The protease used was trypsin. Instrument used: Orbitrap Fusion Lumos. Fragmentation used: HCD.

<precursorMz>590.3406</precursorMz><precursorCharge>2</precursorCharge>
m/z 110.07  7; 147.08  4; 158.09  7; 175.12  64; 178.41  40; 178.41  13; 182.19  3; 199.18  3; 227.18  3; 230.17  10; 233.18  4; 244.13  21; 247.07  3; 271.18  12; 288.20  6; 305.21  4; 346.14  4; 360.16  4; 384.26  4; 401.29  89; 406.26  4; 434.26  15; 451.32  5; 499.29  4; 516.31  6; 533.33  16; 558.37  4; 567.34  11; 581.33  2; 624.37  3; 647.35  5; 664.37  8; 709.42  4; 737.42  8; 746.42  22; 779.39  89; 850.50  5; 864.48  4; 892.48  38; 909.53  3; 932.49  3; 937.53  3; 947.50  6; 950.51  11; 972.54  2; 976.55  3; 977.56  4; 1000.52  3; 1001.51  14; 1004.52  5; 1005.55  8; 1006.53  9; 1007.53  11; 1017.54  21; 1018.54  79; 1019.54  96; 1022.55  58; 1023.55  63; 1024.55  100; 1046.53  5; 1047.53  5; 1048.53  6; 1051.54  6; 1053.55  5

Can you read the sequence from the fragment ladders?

The precursor m/z of 590.3406 at charge 2+ translates to a neutral mass of 1178.667 Da.

y series, read from the C-terminus, starting from water plus a proton (19.018):
y1 175.12: +156.10 = R
y2 288.20: +113.08 = L/I
y3 401.29: +113.09 = L/I
y4 516.31: +115.02 = D
y5 647.35: +131.04 = M
y6 746.42: +99.07 = V
Subtracting the last y ion from MH+: 433.25 = E with the terminal +304.21

For the b series, read from the N-terminus and start from a proton (1.007):
b1 434.26: +433.25 = E with the terminal +304.21
b2 533.33: +99.07 = V
b3 664.37: +131.04 = M
b4 779.39: +115.02 = D
b5 892.48: +113.09 = L/I
b6 1005.55: +113.07 = L/I
Spacing between the final b ion and MH+ minus water: 156.11 = R

[TMTpro]-EVMDLLR, calculated mass 1178.665 Da, is the peptide that was matched. Telling L from I takes more than these masses.

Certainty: very strong, 99%
Explained peaks: 158.09 -> y1-NH3, 175.12 -> y1, 271.18 -> y2-NH3, 288.20 -> y2, 305.21 -> whole tag, 346.14 -> int(VMD), 360.16 -> int(MDL), 384.26 -> y3-NH3, 401.29 -> y3, 406.26 -> a1, 434.26 -> b1, 499.29 -> y4-NH3, 516.31 -> y4, 533.33 -> b2, 581.33 -> precursor-H2O²⁺, 647.35 -> y5, 664.37 -> b3, 746.42 -> y6, 779.39 -> b4, 864.48 -> a5, 892.48 -> b5, 1005.55 -> b6